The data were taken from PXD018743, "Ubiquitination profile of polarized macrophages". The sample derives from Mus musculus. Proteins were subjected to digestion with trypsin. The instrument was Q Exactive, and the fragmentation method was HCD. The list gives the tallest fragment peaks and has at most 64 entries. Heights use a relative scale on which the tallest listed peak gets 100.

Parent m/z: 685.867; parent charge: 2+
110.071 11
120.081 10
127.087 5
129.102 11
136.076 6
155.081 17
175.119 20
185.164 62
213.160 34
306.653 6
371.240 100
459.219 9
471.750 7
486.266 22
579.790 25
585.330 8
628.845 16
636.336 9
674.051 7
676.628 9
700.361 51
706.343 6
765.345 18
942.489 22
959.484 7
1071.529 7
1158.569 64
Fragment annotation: {"y1": 175.119, "y3": 371.240, "y4": 486.266, "y5": 585.330, "y6": 700.361, "y7": 942.489, "y7++": 471.750, "y8": 1071.529, "y9": 1158.569, "y9++": 579.790, "y10++": 636.336, "b2": 213.160, "a2": 185.164, "int(SEK[+114.0429])": 459.219}
Best match: VLSEK[+114.0429]DVDPVR
Assignment confidence: 99%
Modified residues: a diglycine remnant of ubiquitin on K5; Elemental formula: C58H99N17O21; Calculated monoisotopic mass: 1369.7201 Da; Explained intensity: 77%; Backbone bonds with an ion: 9 of 10; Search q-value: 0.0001; Neutral mass: 1369.719 Da